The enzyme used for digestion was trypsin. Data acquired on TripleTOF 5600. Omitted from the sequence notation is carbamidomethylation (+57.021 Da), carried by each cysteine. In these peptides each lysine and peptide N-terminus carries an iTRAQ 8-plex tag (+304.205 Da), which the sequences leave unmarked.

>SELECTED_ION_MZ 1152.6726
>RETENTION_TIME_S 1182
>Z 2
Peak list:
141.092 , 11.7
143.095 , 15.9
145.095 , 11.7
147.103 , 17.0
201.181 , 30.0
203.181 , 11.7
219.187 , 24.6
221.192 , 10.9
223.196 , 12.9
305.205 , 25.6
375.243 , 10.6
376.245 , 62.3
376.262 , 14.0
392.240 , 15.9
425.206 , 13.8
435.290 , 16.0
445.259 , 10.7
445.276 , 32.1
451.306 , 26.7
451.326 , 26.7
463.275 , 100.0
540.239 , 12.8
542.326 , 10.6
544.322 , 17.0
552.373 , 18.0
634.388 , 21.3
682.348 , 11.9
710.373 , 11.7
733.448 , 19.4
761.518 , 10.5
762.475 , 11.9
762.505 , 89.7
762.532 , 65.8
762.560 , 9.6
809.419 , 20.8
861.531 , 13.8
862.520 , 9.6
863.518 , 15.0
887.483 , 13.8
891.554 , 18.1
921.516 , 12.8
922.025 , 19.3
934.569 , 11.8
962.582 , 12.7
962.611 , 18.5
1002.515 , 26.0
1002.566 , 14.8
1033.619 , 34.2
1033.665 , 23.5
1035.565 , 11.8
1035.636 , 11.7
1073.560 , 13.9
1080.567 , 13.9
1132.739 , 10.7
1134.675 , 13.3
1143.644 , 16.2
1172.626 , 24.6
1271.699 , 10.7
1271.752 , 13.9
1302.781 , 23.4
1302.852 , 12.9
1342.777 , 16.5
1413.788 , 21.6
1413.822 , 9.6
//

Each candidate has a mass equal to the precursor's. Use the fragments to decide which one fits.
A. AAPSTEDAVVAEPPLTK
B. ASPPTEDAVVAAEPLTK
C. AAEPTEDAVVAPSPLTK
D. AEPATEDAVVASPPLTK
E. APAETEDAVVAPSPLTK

B, that is, ASPPTEDAVVAAEPLTK. b and y ions with a match: 4 for A, 15 for B, 4 for C, 4 for D and 4 for E.

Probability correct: 0.99
Assignments: 376.245 -> b1 | 425.206 -> PPTE internal | 435.290 -> a2 | 445.276 -> b2-H2O | 451.326 -> y1 | 463.275 -> b2 | 542.326 -> b3-H2O | 552.373 -> y2 | 762.505 -> y4 | 887.483 -> b6 | 891.554 -> y5 | 921.516 -> y15²⁺ | 922.025 -> y15²⁺ 13C | 962.582 -> y6 | 1002.515 -> b7 | 1033.619 -> y7 | 1073.560 -> b8 | 1143.644 -> precursor-H2O²⁺ | 1172.626 -> b9 | 1271.699 -> b10 | 1302.781 -> y10 | 1413.788 -> b12